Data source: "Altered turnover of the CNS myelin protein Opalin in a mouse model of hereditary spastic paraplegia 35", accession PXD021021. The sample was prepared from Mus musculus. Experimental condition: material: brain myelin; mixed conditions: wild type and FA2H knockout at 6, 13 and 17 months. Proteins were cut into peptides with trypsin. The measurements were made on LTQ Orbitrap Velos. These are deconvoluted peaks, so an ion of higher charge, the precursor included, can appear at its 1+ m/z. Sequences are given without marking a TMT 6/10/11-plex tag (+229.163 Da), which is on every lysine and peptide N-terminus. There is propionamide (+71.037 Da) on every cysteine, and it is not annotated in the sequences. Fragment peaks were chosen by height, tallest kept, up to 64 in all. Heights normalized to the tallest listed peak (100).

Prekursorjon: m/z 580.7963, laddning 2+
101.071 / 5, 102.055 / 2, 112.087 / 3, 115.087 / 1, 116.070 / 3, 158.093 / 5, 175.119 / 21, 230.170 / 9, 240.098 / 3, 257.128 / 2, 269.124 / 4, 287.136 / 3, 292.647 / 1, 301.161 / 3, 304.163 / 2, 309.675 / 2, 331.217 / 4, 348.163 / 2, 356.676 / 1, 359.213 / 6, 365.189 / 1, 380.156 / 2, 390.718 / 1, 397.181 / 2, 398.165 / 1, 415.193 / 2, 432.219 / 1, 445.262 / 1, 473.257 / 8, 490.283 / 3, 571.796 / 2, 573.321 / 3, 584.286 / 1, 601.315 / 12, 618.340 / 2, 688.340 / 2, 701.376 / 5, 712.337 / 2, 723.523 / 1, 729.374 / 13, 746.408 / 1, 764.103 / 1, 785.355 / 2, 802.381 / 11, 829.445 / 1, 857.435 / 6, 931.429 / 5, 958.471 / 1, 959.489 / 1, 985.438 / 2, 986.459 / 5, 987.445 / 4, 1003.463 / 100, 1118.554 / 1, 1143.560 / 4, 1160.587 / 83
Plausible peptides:
1. ENQQQER 99%
Modified residues: only the fixed ones | Monoisotopic mass: 1159.5785 Da | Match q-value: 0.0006 | Protein: Adenylate cyclase type 5 (Adcy5, P84309) | Location: 425-431 | Order not shown by the fragments: none
Fragment annotation:
101.071 / 5 <imm Q>, 102.055 / 2 <imm E>, 112.087 / 3 <imm R-NH3>, 115.087 / 1 <unassigned>, 116.070 / 3 <unassigned>, 158.093 / 5 <y1-NH3>, 175.119 / 21 <y1>, 230.170 / 9 <whole tag>, 240.098 / 3 <unassigned>, 257.128 / 2 <unassigned>, 269.124 / 4 <unassigned>, 287.136 / 3 <y2-NH3>, 292.647 / 1 <unassigned>, 301.161 / 3 <unassigned>, 304.163 / 2 <y2>, 309.675 / 2 <unassigned>, 331.217 / 4 <a1>, 348.163 / 2 <unassigned>, 356.676 / 1 <unassigned>, 359.213 / 6 <b1>, 365.189 / 1 <unassigned>, 380.156 / 2 <unassigned>, 390.718 / 1 <unassigned>, 397.181 / 2 <unassigned>, 398.165 / 1 <unassigned>, 415.193 / 2 <y3-NH3>, 432.219 / 1 <y3>, 445.262 / 1 <a2>, 473.257 / 8 <b2>, 490.283 / 3 <unassigned>, 571.796 / 2 <precursor-H2O^2>, 573.321 / 3 <a3>, 584.286 / 1 <b3-NH3>, 601.315 / 12 <b3>, 618.340 / 2 <unassigned>, 688.340 / 2 <y5>, 701.376 / 5 <a4>, 712.337 / 2 <unassigned>, 723.523 / 1 <unassigned>, 729.374 / 13 <b4>, 746.408 / 1 <unassigned>, 764.103 / 1 <unassigned>, 785.355 / 2 <y6-NH3>, 802.381 / 11 <y6>, 829.445 / 1 <unassigned>, 857.435 / 6 <b5>, 931.429 / 5 <unassigned>, 958.471 / 1 <unassigned>, 959.489 / 1 <unassigned>, 985.438 / 2 <unassigned>, 986.459 / 5 <unassigned>, 987.445 / 4 <unassigned>, 1003.463 / 100 <unassigned>, 1118.554 / 1 <unassigned>, 1143.560 / 4 <unassigned>, 1160.587 / 83 <precursor>